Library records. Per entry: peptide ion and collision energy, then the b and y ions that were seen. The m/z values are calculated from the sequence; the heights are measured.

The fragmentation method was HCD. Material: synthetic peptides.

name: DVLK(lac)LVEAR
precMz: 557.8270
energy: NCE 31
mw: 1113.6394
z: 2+
mass: [175.119, 215.103, 246.156, 328.187, 375.199, 394.237, 450.779, 474.267, 500.313, 528.303, 587.351, 641.387, 740.455, 787.467, 869.498, 900.551, 940.535]
intensity: [15, 59, 30, 16, 24, 9, 19, 49, 3, 11, 100, 2, 1, 69, 1, 52, 1]
annotation: ["y1", "b2", "y2", "b3", "y3", "y6(2+)", "y7(2+)", "y4", "y8(2+)", "b4", "y5", "b5", "b6", "y6", "b7", "y7", "b8"]

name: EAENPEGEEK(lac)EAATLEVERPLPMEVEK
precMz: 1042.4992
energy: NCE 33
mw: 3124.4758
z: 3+
mass: [147.113, 201.087, 276.155, 330.130, 375.224, 423.225, 444.173, 504.266, 541.225, 663.858, 728.379, 732.360, 784.921, 835.445, 870.964, 906.482, 942.496, 971.004, 1071.062, 1098.598, 1135.583, 1200.104, 1227.640, 1228.615, 1293.136, 1326.709, 1341.663, 1455.751, 1568.835, 1669.883, 1740.920, 1811.957, 1941.000]
intensity: [24, 36, 41, 43, 26, 20, 21, 8, 10, 19, 10, 54, 13, 22, 32, 39, 16, 68, 47, 22, 49, 27, 21, 98, 21, 29, 100, 34, 24, 19, 28, 16, 10]
annotation: ["y1", "b2", "y2", "b3", "y3", "y7(2+)", "b4", "y4", "b5", "y11(2+)", "y12(2+)", "y6", "y13(2+)", "y14(2+)", "y15(2+)", "y16(2+)", "y8", "y17(2+)", "y18(2+)", "y9", "y19(2+)", "y20(2+)", "y10", "y21(2+)", "y22(2+)", "y11", "y23(2+)", "y12", "y13", "y14", "y15", "y16", "y17"]

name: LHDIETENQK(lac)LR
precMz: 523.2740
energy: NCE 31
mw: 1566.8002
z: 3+
mass: [175.119, 183.592, 240.134, 251.150, 288.203, 304.656, 308.692, 366.177, 430.235, 479.261, 488.319, 545.280, 608.304, 616.378, 697.352, 709.352, 730.421, 838.394, 859.463, 1080.496, 1280.612]
intensity: [100, 2, 12, 38, 85, 3, 5, 40, 11, 48, 56, 6, 33, 36, 4, 23, 56, 17, 3, 7, 1]
annotation: ["y1", "b3(2+)", "b4(2+)", "b2", "y2", "b5(2+)", "y4(2+)", "b3", "y6(2+)", "b4", "y3", "y8(2+)", "b5", "y4", "b11(2+)", "b6", "y5", "b7", "y6", "b9", "b10"]